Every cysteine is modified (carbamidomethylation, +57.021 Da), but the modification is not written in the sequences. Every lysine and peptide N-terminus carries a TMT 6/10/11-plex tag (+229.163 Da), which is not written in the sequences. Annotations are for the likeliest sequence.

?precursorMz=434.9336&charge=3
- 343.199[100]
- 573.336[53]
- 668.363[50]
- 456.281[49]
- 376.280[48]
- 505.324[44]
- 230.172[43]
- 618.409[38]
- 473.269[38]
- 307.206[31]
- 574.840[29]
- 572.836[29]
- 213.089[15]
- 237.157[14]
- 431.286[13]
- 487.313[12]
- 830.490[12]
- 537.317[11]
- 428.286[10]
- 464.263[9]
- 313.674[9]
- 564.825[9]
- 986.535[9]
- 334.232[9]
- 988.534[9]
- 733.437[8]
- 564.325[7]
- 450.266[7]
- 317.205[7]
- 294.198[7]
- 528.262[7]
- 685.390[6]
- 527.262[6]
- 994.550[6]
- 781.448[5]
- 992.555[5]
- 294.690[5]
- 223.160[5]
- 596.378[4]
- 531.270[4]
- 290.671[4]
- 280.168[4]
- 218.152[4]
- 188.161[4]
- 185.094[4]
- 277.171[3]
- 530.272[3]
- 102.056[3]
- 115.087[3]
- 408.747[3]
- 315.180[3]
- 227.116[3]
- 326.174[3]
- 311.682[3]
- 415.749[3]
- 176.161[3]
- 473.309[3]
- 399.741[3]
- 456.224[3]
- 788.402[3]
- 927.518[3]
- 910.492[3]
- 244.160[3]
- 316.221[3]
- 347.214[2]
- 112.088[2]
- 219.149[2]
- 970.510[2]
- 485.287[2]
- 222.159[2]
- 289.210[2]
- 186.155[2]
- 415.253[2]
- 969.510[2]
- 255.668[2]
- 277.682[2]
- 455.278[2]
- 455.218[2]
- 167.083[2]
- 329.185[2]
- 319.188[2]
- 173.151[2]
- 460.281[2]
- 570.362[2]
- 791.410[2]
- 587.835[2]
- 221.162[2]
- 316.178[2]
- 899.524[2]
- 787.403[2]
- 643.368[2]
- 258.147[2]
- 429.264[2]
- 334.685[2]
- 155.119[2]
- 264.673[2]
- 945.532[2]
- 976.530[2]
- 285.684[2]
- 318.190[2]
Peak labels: y1 at 376.280 | y2 at 505.324 | y3 at 618.409 | y4 at 733.437 | y5 at 830.490 | y5 2+ at 415.749 | b1 at 317.205 | b2 at 473.309 | b2 2+ at 237.157 | b3 at 570.362 | b3 2+ at 285.684 | b4 at 685.390 | b4 2+ at 343.199 | b5 2+ at 399.741 | b6 at 927.518 | b6 2+ at 464.263 | y2-H2O at 487.313 | y2-H2O 2+ at 244.160 | y6-NH3 2+ at 485.287 | b2-NH3 at 456.281 | b3-NH3 2+ at 277.171 | b4-NH3 at 668.363 | b4-NH3 2+ at 334.685 | b5-NH3 at 781.448 | b6-NH3 at 910.492 | a1 at 289.210 | a6 at 899.524 | prec-NH3 3+ at 429.264 | internal PD-CO at 185.094 | internal PD at 213.089 | internal PDL at 326.174 | internal PDLE at 455.218 | Imm-E at 102.056 | Imm-R-NH3 at 112.088 | intact tag at 230.172
Best hit: SRPDLEK
ID confidence: 0.98
Other contenders: nothing close
Modified residues: only the fixed ones
Calculated mass: 1301.7709 Da
Precursor mass error: +6.2 ppm
Intensity explained: 55%
Bond coverage: 6 of 6
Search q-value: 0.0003
Observed mass: 1301.779 Da

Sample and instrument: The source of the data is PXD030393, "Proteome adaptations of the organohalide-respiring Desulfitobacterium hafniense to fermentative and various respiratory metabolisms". The sample analysed here came from Desulfitobacterium hafniense DCB-2. The sample: strain: DCB-2; material: cells; extract: OFF-Gel peptide fraction; fraction: 07. Proteolysis: trypsin. Data were collected with HCD fragmentation on Orbitrap Fusion Lumos.